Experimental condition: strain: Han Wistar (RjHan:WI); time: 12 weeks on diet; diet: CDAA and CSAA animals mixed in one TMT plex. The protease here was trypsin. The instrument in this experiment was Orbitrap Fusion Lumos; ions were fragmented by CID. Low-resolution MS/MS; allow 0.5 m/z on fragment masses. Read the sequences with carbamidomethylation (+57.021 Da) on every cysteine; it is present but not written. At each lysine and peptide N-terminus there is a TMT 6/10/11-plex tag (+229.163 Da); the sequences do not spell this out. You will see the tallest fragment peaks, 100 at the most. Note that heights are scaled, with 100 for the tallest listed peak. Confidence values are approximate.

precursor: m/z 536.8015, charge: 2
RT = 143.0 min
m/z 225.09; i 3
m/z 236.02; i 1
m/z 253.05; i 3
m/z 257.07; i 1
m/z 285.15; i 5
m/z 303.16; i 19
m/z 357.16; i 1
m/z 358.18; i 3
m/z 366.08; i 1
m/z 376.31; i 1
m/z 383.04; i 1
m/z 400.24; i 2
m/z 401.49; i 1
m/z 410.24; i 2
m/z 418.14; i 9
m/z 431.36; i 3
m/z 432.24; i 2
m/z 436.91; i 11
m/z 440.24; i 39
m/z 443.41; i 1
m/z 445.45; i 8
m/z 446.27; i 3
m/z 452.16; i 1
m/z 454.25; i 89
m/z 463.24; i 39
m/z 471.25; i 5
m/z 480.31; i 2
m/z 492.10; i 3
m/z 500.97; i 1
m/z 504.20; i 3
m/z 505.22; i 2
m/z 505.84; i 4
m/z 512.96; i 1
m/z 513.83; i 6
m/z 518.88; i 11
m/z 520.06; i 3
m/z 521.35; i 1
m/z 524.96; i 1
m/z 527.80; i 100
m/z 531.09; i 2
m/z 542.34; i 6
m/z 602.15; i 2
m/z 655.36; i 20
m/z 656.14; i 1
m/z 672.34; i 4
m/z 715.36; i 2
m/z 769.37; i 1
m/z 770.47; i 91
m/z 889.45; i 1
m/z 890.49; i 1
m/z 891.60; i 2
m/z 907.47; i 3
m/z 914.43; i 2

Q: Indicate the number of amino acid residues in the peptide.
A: 7 residues in total.

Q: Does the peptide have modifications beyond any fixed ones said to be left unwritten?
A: No, there is none to report.

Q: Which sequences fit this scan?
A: QLALDHF, 0.99

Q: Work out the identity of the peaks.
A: 285.15 y2-18; 303.16 y2; 358.18 b1; 418.14 y3; 454.25 b2-17 or b6^2+; 471.25 b2; 527.80 p-18^2+; 531.09 y4; 542.34 b3; 655.36 b4; 770.47 b5; 907.47 b6

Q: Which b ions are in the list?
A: b1, b2, b3, b4, b5 and b6.